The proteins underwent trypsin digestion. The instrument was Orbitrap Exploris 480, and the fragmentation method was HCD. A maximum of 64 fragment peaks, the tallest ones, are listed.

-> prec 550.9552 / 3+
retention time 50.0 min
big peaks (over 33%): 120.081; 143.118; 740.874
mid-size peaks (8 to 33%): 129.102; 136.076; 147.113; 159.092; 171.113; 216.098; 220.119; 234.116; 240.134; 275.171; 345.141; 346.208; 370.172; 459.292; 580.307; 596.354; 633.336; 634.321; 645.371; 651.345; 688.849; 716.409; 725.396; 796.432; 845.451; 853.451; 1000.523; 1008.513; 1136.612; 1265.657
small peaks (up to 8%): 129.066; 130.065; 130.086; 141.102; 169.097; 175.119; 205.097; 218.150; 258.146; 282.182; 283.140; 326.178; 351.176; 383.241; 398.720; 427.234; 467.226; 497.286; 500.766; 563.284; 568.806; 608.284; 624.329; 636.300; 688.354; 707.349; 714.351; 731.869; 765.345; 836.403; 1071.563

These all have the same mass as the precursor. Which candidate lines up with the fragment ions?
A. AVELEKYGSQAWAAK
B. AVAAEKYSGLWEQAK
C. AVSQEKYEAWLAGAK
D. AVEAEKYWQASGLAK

C = AVSQEKYEAWLAGAK.

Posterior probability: 0.99
Ion assignments: 129.066 [internal-AG]; 129.102 [y1-H2O]; 130.086 [y1-NH3]; 136.076 [immonium Y]; 143.118 [a2]; 147.113 [y1]; 159.092 [immonium W]; 171.113 [b2]; 216.098 [internal-SQ]; 218.150 [y2]; 240.134 [b3-H2O]; 258.146 [b3]; 275.171 [y3]; 345.141 [internal-SQE]; 346.208 [y4]; 459.292 [y5]; 568.806 [y10^2]; 624.329 [y11-H2O^2]; 633.336 [y11^2]; 645.371 [y6]; 688.354 [y12-H2O^2]; 688.849 [b12^2]; 716.409 [y7]; 731.869 [y13-H2O^2]; 740.874 [y13^2]; 845.451 [y8]; 1008.513 [y9]; 1136.612 [y10]; 1265.657 [y11]